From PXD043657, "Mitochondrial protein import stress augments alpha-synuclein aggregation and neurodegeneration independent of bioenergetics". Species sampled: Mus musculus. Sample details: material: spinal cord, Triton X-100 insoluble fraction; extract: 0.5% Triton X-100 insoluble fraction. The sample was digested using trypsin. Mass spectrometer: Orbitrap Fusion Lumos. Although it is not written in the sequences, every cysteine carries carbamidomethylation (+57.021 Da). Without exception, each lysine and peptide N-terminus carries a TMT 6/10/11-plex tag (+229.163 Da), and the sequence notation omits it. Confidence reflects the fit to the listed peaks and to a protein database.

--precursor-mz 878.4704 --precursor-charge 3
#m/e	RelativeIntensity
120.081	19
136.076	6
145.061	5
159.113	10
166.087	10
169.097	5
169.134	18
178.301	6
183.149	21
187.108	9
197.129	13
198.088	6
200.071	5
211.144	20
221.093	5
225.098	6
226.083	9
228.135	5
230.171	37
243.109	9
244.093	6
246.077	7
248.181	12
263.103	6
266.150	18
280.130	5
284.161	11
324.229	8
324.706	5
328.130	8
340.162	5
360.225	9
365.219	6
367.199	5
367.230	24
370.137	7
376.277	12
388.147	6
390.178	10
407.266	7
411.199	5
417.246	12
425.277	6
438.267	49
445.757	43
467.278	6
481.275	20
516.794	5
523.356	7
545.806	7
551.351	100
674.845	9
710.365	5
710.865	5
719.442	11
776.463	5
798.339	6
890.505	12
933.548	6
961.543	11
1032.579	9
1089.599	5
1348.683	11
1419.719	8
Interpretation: HALPAGGGAAGSGDAPLLTPVSVQNF - firm, 99%
Modifications: only the fixed ones; Mass error: +3.1 ppm; Explained intensity: 83%; Bond coverage: 15 of 25; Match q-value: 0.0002; Source protein: T-complex protein 11-like protein 1 (Tcp11l1, Q8BTG3); Position in protein: 282-307; Taxon: Mus musculus; Termini: one end was not made by the enzyme
Fragment matches: immonium F = 120.081, internal GS = 145.061, internal VS-28 = 159.113, y1 = 166.087, internal PA = 169.097, internal PV-28 = 169.134, internal LP-28 = 183.149, internal VS = 187.108, internal PV = 197.129, internal LP = 211.144, internal VQ = 228.135, tag ion = 230.171, internal QN = 243.109, internal GDA = 244.093, y2-17 = 263.103, internal PVS-18 = 266.150, y2 = 280.130, internal PVS = 284.161, internal PLL = 324.229, b4^2 = 324.706, internal PAGGG = 340.162, b5^2 = 360.225, b1 = 367.230, y3-18 = 390.178, internal PAGGGA = 411.199, b7^2 = 417.246, internal PLLT = 425.277, b2 = 438.267, b8^2 = 445.757, b9^2 = 481.275, b10^2 = 516.794, a3 = 523.356, b3 = 551.351, b14^2 = 674.845, b15^2 = 710.365, b15^2 iso1 = 710.865, b5 = 719.442, b6 = 776.463, b8 = 890.505, a9 = 933.548, b9 = 961.543, b10 = 1032.579, b11 = 1089.599, b14 = 1348.683, b15 = 1419.719